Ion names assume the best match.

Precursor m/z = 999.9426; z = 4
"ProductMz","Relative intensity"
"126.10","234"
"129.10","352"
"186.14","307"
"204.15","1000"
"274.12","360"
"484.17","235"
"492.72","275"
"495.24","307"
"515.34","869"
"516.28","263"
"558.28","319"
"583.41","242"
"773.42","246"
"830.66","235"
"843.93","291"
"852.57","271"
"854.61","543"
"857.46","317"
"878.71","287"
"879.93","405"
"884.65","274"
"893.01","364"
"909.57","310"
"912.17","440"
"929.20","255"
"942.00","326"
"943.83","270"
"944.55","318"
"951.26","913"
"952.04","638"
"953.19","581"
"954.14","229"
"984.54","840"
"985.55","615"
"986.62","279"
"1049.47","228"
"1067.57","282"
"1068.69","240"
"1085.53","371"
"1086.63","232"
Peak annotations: no assignments
Peptide candidates: unassigned

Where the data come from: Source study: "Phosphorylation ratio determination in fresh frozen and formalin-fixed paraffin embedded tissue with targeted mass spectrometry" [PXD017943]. The sample was sourced from Homo sapiens. Sample details: material: fresh frozen brain tissue; clinical group: normal brain. These spectra were measured on Orbitrap Fusion Lumos. The fragment scans are low resolution (about ±0.5 m/z).